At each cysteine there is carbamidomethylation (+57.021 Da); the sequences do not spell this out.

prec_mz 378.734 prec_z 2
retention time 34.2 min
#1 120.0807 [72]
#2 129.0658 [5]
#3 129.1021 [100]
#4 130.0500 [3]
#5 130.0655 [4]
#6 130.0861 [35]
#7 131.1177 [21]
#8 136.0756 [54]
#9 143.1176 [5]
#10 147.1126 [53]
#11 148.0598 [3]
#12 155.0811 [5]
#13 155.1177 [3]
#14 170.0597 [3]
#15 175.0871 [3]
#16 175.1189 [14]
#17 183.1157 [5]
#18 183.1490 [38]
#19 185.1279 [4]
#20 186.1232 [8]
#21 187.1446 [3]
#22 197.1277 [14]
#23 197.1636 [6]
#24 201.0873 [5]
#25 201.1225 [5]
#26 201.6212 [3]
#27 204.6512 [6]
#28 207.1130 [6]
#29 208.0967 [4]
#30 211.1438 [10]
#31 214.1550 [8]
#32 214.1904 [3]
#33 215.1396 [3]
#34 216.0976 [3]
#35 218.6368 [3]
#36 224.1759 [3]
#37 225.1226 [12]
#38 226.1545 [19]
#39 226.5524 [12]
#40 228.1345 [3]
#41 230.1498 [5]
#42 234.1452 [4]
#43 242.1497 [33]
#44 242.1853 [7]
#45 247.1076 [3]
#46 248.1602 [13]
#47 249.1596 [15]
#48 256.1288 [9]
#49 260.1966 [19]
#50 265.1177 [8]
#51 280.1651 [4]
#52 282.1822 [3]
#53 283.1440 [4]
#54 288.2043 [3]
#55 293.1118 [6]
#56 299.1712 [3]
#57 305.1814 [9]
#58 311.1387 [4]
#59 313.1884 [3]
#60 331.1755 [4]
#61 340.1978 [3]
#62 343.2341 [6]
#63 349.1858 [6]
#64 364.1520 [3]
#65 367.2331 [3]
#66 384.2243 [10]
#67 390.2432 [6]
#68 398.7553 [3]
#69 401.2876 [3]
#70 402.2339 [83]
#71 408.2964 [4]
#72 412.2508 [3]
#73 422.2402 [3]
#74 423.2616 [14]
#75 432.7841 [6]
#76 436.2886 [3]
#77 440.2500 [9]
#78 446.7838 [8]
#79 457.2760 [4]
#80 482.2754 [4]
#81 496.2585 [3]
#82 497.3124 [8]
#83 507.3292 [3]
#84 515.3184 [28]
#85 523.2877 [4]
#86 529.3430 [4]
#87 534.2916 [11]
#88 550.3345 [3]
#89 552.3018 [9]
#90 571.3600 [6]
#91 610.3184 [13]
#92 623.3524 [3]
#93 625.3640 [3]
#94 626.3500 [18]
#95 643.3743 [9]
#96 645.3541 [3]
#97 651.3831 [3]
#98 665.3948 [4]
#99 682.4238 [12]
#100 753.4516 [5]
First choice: IQIPGTK, probability 99%
Modifications: none | Share of listed intensity explained: 43% | Bond coverage: 6 of 6 | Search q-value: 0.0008 | Protein match: Metal-dependent hydrolase, beta-lactamase superfamily III (Ferpe_1433, H9UDB1) | Protein positions: 260-266 | Protein's organism: Fervidobacterium pennivorans
Annotated peaks: 129.1021 is y1-H2O+ | 402.2339 is y4+ | 147.1126 is y1+ | 130.0861 is y1-NH3+ | 242.1497 is b2+ | 515.3184 is y5+ | 626.3500 is y6-NH3+ | 249.1596 is y5-H2O++ | 248.1602 is y2+ | 225.1226 is b2-NH3+ | 384.2243 is y4-H2O+ | 256.1288 is internal-PGT | 305.1814 is y3+ | 643.3743 is y6+ | 214.1550 is a2+ | 497.3124 is y5-H2O+ | 230.1498 is y2-H2O+ | 313.1884 is y6-H2O++ | 201.6212 is y4++ | 625.3640 is y6-H2O+

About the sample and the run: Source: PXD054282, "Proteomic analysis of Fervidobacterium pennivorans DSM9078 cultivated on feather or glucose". Species: Fervidobacterium pennivorans DSM 9078. The proteins underwent trypsin digestion. The instrument used was Orbitrap Exploris 480.